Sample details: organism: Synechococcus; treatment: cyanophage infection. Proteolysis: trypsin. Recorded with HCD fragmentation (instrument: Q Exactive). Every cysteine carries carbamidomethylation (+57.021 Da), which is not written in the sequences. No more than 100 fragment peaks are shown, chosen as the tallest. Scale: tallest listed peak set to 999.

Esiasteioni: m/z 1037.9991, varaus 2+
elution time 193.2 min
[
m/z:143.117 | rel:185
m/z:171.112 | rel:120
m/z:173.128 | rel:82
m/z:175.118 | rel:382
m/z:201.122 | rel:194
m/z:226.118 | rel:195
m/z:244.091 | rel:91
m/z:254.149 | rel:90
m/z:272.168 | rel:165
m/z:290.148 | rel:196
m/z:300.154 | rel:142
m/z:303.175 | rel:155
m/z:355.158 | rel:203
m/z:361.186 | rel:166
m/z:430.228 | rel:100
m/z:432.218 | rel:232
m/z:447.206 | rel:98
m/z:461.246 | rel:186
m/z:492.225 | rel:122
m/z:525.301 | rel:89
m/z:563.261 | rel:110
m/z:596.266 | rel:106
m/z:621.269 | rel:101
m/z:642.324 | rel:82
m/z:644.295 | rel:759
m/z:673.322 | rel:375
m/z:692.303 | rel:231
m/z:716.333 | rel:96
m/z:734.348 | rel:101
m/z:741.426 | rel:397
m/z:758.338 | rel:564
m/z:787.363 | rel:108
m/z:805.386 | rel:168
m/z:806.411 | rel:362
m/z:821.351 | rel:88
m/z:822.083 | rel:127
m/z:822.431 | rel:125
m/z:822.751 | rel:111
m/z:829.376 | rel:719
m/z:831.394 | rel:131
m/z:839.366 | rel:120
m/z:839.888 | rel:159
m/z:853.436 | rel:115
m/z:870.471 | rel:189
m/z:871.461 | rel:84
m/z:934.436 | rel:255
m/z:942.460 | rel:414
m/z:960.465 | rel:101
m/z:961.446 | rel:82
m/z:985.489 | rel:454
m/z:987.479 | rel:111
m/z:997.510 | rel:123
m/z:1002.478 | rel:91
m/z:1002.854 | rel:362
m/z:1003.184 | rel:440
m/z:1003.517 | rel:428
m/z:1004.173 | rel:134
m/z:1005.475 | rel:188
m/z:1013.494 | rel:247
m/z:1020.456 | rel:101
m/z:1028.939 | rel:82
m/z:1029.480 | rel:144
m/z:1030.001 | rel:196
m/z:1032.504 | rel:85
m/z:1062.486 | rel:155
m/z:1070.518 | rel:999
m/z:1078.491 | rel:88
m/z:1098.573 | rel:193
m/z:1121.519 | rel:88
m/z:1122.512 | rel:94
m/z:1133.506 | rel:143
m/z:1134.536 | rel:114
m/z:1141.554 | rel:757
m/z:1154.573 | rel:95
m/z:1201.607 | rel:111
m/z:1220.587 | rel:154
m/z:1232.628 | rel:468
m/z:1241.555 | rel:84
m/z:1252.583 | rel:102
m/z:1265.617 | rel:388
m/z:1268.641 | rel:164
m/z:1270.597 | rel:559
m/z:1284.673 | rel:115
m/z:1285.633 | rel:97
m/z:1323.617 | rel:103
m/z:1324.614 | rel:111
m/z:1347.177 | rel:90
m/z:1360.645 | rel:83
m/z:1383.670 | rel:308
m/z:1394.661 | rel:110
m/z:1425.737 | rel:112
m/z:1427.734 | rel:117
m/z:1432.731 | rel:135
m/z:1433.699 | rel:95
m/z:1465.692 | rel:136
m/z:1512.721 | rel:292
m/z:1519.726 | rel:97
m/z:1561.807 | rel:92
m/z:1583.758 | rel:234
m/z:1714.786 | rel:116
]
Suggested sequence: AFAAMAELEAGAIANPDEQR
Estimated probability: 0.99
Mass error: +2.3 ppm
Intensity explained: 43%
Bond coverage: 17 of 19
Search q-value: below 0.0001
Peak labels: 175.118 -> y1 | 290.148 -> b3 | 303.175 -> y2 | 361.186 -> b4 | 432.218 -> y3 | 492.225 -> b5 | 563.261 -> b6 | 644.295 -> y5 | 692.303 -> b7 | 758.338 -> y6 | 805.386 -> b8 | 829.376 -> y7 | 934.436 -> b9 | 942.460 -> y8 | 1002.478 -> y19(2+) | 1005.475 -> b10 | 1013.494 -> y9 | 1029.480 -> p-NH3(2+) | 1062.486 -> b11 | 1070.518 -> y10 | 1141.554 -> y11 | 1252.583 -> y12-H2O | 1270.597 -> y12 | 1383.670 -> y13 | 1512.721 -> y14 | 1583.758 -> y15 | 1714.786 -> y16